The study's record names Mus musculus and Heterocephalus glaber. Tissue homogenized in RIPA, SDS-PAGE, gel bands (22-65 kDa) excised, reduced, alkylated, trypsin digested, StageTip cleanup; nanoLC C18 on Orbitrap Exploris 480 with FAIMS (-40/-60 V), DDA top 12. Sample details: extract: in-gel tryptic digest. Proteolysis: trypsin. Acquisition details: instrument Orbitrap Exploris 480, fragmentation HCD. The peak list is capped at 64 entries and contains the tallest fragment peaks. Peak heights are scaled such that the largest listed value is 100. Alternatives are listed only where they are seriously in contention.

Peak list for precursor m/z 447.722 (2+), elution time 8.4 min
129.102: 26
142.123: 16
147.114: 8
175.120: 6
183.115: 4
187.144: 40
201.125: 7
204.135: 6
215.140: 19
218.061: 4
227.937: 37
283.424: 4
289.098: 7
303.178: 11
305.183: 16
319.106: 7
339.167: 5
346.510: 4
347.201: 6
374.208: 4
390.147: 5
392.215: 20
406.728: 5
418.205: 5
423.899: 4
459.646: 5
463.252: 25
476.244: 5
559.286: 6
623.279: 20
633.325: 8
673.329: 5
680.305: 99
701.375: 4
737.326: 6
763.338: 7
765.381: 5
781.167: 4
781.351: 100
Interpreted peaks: 129.102 y1-H2O; 147.114 y1; 187.144 a2; 204.135 y2; 215.140 b2; 218.061 GC[+57.0215] internal; 289.098 GC[+57.0215]A internal; 305.183 y3; 319.106 TGC[+57.0215] internal; 374.208 y4-H2O; 390.147 TGC[+57.0215]A internal; 392.215 y4; 463.252 y5; 623.279 y6; 680.305 y7; 763.338 y8-H2O; 781.351 y8
Likeliest peptide: ITGC[+57.0215]ASTGK - confident, 99%
Explained intensity: 72%
Cleavages seen: 8 of 8
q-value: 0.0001